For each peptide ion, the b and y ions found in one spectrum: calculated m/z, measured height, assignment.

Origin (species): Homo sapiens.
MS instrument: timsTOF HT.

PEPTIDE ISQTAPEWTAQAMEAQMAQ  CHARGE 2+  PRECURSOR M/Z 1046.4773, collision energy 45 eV
218.114 573 "y2+"; 349.154 580 "y3+"; 477.213 529 "y4+"; 501.267 287 "b5+"; 548.250 999 "y5+"
677.292 485 "y6+"; 879.370 749 "y8+"; 913.441 330 "b8+"; 1007.428 896 "y9+"; 1014.489 455 "b9+"
1085.526 323 "b10+"; 1179.513 521 "y11+"; 1213.585 595 "b11+"; 1284.622 257 "b12+"; 1415.662 367 "b13+"

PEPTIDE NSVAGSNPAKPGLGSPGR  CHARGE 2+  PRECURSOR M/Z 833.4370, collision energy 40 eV
372.188 999 "b4+"; 516.241 348 "b6+"; 630.284 391 "b7+"; 740.405 956 "y8+"; 868.500 543 "y9+"
1193.627 901 "b13+"; 1294.686 706 "y14+"

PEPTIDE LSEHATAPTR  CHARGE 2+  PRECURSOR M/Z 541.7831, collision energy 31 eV
444.257 645 "y4+"; 467.225 468 "b4+"; 538.262 923 "b5+"; 545.304 961 "y5+"; 616.341 961 "y6+"
753.400 999 "y7+"; 969.475 708 "y9+"

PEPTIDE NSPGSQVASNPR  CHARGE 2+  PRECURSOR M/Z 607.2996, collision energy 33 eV
272.172 705 "y2+"; 386.215 999 "y3+"; 473.247 553 "y4+"; 544.284 254 "y5+"; 643.352 423 "y6+"
771.411 418 "y7+"; 858.443 378 "y8+"; 915.464 683 "y9+"; 1012.517 361 "y10+"

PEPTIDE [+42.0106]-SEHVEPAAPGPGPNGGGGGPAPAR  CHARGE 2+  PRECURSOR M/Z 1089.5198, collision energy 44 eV
396.151 876 "b3+"; 624.262 999 "b5+"; 625.342 481 "y7+"; 792.352 481 "b7+"; 863.389 863 "b8+"
1007.502 592 "y12+"; 1064.523 703 "y13+"; 1315.650 382 "y16+"; 1457.724 518 "y18+"; 1554.777 567 "y19+"

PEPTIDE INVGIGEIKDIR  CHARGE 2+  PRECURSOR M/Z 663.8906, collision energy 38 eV
228.134 468 "b2+"; 288.203 999 "y2+"; 327.203 175 "b3+"; 384.224 342 "b4+"; 403.230 189 "y3+"
497.308 243 "b5+"; 531.325 450 "y4+"; 644.409 198 "y5+"; 683.372 158 "b7+"; 773.452 207 "y6+"
830.473 387 "y7+"; 943.557 216 "y8+"; 1000.579 216 "y9+"; 1039.578 166 "b10+"; 1099.647 544 "y10+"
1152.662 185 "b11+"; 1213.690 203 "y11+"

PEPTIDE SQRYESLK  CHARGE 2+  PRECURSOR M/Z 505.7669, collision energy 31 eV
347.229 681 "y3+"; 372.199 477 "b3+"; 476.271 659 "y4+"; 535.262 999 "b4+"; 664.305 795 "b5+"
751.337 613 "b6+"; 864.421 545 "b7+"

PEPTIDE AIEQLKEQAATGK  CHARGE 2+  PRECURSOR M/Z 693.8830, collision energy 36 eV
376.219 999 "y4+"; 442.230 966 "b4+"; 555.314 721 "b5+"; 832.452 400 "y8+"; 1202.638 932 "y11+"

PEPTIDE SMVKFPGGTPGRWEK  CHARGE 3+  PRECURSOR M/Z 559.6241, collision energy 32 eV
386.709 666 "y6++"; 446.243 294 "b4+"; 542.780 999 "y10++"; 593.312 480 "b5+"; 616.315 713 "y11++"
772.410 449 "y6+"; 804.407 503 "b8+"; 905.455 604 "b9+"; 1084.553 697 "y10+"

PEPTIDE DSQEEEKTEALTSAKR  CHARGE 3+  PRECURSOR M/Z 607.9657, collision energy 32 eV
331.125 812 "b3+"; 338.211 999 "y6++"; 374.251 941 "y3+"; 460.167 402 "b4+"; 461.283 467 "y4+"
474.201 905 "b8++"; 552.822 654 "y10++"; 562.331 237 "y5+"; 574.241 668 "b10++"; 589.210 568 "b5+"
617.344 331 "y11++"; 675.415 302 "y6+"; 681.865 877 "y12++"; 746.386 769 "y13++"; 746.452 826 "y7+"
846.348 568 "b7+"; 875.495 575 "y8+"; 947.395 208 "b8+"; 976.542 201 "y9+"; 1147.475 582 "b10+"

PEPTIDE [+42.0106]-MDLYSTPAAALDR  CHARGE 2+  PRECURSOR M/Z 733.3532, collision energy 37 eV
289.085 999 "b2+"; 402.169 861 "b3+"; 565.233 505 "b4+"; 713.394 700 "y7+"; 814.442 528 "y8+"
901.474 643 "y9+"; 1292.648 253 "y12+"